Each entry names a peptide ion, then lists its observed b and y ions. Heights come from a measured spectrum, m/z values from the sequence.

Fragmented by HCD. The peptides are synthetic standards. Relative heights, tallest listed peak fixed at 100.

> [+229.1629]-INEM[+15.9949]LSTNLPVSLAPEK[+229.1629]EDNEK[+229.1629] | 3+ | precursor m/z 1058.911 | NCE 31
343.254 18 b1
376.276 24 y1
457.297 6 b2
586.340 18 b3
610.848 18 y6++
619.361 47 y3
723.896 100 y8++
733.375 12 b4
734.388 18 y4
759.414 35 y9++
815.956 18 y10++
846.459 18 b5
859.472 29 y11++
863.431 12 y5
933.491 12 b6
957.533 88 y13++
1034.539 12 b7
1071.096 12 y15++
1121.620 12 y16++
1148.582 29 b8
1156.650 6 b17++
1165.136 24 y17++
1220.689 12 y6
1221.172 12 b18++
1221.678 18 y18++
1261.666 76 b9
1278.685 29 b19++
1295.196 6 y19++
1400.228 12 b21++
1416.739 12 y21++
1446.784 94 y8
1517.821 24 y9
1630.905 6 y10
1657.903 6 b13
1717.937 6 y11
1728.940 6 b14
1914.058 6 y13

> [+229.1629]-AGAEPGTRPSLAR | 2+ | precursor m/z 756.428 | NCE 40
175.119 61 y1
246.156 5 y2
301.207 33 b1
358.229 25 b2
359.240 5 y3
429.266 51 b3
477.778 38 y9++
485.269 9 b8++
543.325 36 y5
558.308 100 b4
577.312 5 b10++
577.817 3 y11++
633.854 6 b11++
655.361 9 b5
669.372 14 b12++
712.383 9 b6
813.430 8 b7
954.548 14 y9
969.531 6 b8
1066.584 6 b9
1083.591 4 y10
1154.628 5 y11

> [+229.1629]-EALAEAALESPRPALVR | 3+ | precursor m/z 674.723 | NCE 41
175.119 100 y1
274.187 6 y2
278.184 2 y5++
359.213 42 b1
387.271 3 y3
404.761 10 y7++
430.250 42 b2
448.277 30 y8++
458.309 3 y4
512.799 2 y9++
543.334 47 b3
555.361 43 y5
569.341 3 y10++
604.859 2 y11++
614.371 46 b4
640.378 10 y12++
704.899 2 y13++
734.404 3 b12++
740.418 5 y14++
743.414 54 b5
796.960 3 y15++
808.515 2 y7
814.451 33 b6
818.449 3 b14++
832.478 6 y16++
874.991 4 b15++
885.488 26 b7
895.547 3 y8
924.525 3 b16++
998.572 3 b8
1024.590 1 y9
1127.615 3 b9
1208.711 1 y11
1279.748 1 y12
1663.949 2 y16

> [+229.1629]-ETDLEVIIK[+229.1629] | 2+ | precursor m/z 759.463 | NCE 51
359.213 30 b1
376.276 17 y1
460.260 11 b2
489.360 8 y2
575.287 100 b3
602.444 2 y3
688.371 18 b4
817.414 22 b5
916.482 2 b6

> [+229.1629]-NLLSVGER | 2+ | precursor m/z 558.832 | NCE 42
175.119 100 y1
304.162 4 y2
344.213 61 b1
361.183 10 y3
457.297 52 b2
460.251 8 y4
547.283 13 y5
570.381 33 b3
657.413 37 b4
660.367 11 y6
756.482 5 b5
773.452 8 y7
813.503 7 b6

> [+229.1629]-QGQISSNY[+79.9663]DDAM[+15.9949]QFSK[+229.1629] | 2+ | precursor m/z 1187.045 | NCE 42
358.229 57 b1
376.276 56 y1
415.250 35 b2
463.308 40 y2
543.309 100 b3
610.376 21 y3
656.393 32 b4
738.435 14 y4
743.425 16 b5
830.457 6 b6
944.500 8 b7
1302.557 4 b9

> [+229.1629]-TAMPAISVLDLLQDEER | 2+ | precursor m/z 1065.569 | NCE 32
175.119 16 y1
304.162 12 y2
331.218 22 b1
402.255 57 b2
433.204 27 y3
533.295 100 b3
548.231 4 y4
630.348 2 b4
676.290 4 y5
701.385 16 b5
789.374 3 y6
799.425 2 y14++
814.469 16 b6
901.501 8 b7
902.458 44 y7
1000.570 4 b8
1017.485 7 y8
1113.654 4 b9
1130.569 7 y9
1228.681 17 b10
1316.669 13 y11
1341.765 4 b11
1429.753 4 y12
1454.849 2 b12
1500.790 3 y13
1597.843 27 y14
1697.935 2 b14
1728.884 3 y15
1799.921 3 y16

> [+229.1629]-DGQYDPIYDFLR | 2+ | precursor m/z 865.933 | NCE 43
175.119 71 y1
288.203 8 y2
345.197 35 b1
402.219 19 b2
435.271 73 y3
530.277 48 b3
550.298 6 y4
693.341 13 b4
713.362 6 y5
808.367 84 b5
905.420 9 b6
923.499 100 y7
1018.504 9 b7
1296.595 6 b9
1386.669 5 y11

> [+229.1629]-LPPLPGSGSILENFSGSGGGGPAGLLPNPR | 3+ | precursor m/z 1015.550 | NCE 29
175.119 5 y1
272.172 28 y2
343.254 45 b1
386.215 2 y3
440.307 2 b2
467.777 2 y9++
483.267 100 y4
596.352 37 y5
650.444 60 b4
653.847 1 y15++
709.436 5 y6
766.457 16 y7
770.897 1 y17++
804.518 4 b6
837.494 2 y8
891.550 4 b7
934.547 16 y9
948.572 4 b8
991.568 12 y10
1035.604 10 b9
1048.590 15 y11
1105.611 13 y12
1148.688 20 b10
1162.633 25 y13
1198.104 2 y26++
1249.665 9 y14
1261.772 15 b11
1306.686 19 y15
1351.698 3 y29++
1390.814 14 b12
1393.718 22 y16
1504.857 8 b13
1540.787 6 y17
1651.926 7 b14
1654.830 7 y18
1738.958 5 b15
1783.872 3 y19
1795.979 2 b16
1883.011 2 b17
1896.956 2 y20

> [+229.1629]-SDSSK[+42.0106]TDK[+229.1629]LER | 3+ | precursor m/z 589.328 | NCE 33
175.119 52 y1
304.162 3 y2
317.202 5 b1
387.755 100 y4++
417.246 2 y3
432.229 31 b2
439.227 2 b6++
445.269 6 y5++
495.793 4 y6++
519.261 4 b3
580.845 4 y7++
606.293 5 b4
624.361 4 y8++
667.878 52 y9++
675.369 22 b8++
731.911 15 b9++
774.503 2 y4
776.399 4 b5
796.433 64 b10++
992.473 22 b7

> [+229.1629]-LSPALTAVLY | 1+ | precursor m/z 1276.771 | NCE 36
295.165 2 y2
343.254 72 b1
430.286 100 b2
527.339 6 b3
598.376 87 b4
711.460 74 b5
812.508 87 b6
883.545 90 b7
982.613 40 b8
1095.698 8 b9

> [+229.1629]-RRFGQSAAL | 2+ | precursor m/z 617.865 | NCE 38
132.102 26 y1
203.139 40 y2
274.176 4 y3
361.208 6 y4
373.735 12 b4++
386.271 18 b1
437.764 18 b5++
481.280 36 b6++
516.799 64 b7++
542.372 14 b2
552.317 100 b8++
693.357 4 y7
849.458 26 y8

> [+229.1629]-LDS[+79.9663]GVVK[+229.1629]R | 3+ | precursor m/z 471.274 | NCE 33
175.119 100 y1
266.692 18 y2++
316.226 54 y3++
343.254 15 b1
365.760 6 y4++
394.271 99 y5++
458.281 53 b2
619.352 6 b7++
781.369 4 b5

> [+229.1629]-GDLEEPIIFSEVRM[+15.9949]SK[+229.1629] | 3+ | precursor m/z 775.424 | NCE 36
287.192 10 b1
376.276 51 y1
402.219 70 b2
433.260 19 y5++
463.308 28 y2
515.303 18 b3
541.297 1 y7++
610.343 8 y3
614.831 2 y8++
644.345 41 b4
671.374 2 y9++
773.388 100 b5
776.442 78 y11++
840.963 3 y12++
857.964 13 b13++
870.441 8 b6
905.485 4 y13++
962.027 7 y14++
974.998 2 b15++
983.525 53 b7
1081.587 7 y7
1096.609 28 b8
1228.656 3 y8
1243.677 6 b9
1341.740 2 y9
1459.752 10 b11
1551.877 2 y11
1558.820 4 b12
1948.989 2 b15